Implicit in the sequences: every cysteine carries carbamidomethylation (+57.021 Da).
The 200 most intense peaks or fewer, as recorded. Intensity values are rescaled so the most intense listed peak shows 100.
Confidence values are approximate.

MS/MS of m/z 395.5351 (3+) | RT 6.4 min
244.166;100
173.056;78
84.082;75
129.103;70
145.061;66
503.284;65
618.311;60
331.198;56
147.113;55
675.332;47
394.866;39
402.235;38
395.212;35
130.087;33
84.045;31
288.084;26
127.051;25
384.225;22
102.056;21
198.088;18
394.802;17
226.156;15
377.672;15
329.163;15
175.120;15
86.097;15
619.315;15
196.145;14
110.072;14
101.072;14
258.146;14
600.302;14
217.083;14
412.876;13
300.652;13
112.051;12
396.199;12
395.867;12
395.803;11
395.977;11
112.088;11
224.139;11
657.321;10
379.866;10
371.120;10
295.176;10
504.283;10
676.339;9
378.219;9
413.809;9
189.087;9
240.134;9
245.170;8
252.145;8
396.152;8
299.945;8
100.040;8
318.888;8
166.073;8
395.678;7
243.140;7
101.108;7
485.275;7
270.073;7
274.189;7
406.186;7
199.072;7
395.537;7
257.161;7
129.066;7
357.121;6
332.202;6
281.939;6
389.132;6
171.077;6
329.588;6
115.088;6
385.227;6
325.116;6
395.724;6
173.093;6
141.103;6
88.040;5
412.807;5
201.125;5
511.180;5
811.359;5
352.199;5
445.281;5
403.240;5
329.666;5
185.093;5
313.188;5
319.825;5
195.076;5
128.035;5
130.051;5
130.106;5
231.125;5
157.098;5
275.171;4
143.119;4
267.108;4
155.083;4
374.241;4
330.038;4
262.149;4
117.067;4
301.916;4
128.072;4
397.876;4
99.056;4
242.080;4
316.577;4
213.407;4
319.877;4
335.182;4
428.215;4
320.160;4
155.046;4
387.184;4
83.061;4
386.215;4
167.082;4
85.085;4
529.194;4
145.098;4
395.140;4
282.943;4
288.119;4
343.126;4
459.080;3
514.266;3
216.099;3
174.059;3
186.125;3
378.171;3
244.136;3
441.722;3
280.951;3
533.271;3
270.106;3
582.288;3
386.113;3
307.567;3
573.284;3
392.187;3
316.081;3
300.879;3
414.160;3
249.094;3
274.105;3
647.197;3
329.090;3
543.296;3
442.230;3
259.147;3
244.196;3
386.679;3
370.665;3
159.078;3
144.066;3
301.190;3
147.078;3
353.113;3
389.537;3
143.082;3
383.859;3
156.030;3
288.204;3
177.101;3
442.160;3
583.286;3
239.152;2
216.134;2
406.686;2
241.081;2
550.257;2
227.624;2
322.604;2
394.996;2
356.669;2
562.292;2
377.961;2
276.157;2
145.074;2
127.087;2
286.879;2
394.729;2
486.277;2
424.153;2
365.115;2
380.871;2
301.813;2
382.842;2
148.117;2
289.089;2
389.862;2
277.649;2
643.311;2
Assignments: 147.11 y1 | 275.17 y2 | 374.24 y3 | 445.28 y4 | 216.13 b2 | 177.10 b3^2+ | 370.67 b6^2+ | 811.36 b7 | 406.19 b7^2+ | 129.10 y1-H2O | 130.09 y1-NH3 | 257.16 y2-H2O | 258.15 y2-NH3 | 335.18 b3-H2O | 389.54 p-H2O^3+ | 389.86 p-NH3^3+ | 395.54 p^3+ | 84.05 imm(E-H2O) | 84.08 imm(K-NH3) | 101.07 imm(Q) | 101.11 imm(K) | 102.06 imm(E) | 110.07 imm(H) | 85.09 imm(K-NH3) iso1 | 130.11 y1-H2O iso1 | 148.12 y1 iso1 | 259.15 y2-NH3 iso1 | 406.69 b7^2+ iso1
ID: SKHEEEAVQK
Confidence: 0.90
PTMs: none; Chemical formula: C49H81N15O19; Calculated mass: 1183.5833 Da; Mass error: +0.1 ppm; Matched intensity: 21%; From protein: Rab3 GTPase-activating protein non-catalytic subunit (RAB3GAP2, Q9H2M9); Residues: 354-363; Neutral mass: 1183.583 Da; Order not shown by the fragments: S1-K2

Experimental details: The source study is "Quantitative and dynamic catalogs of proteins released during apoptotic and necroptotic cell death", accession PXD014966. organism=Homo sapiens. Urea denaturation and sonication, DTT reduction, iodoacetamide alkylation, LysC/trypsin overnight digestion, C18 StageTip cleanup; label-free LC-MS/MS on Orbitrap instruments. Proteolytic enzyme: trypsin. MS/MS fragmentation: HCD.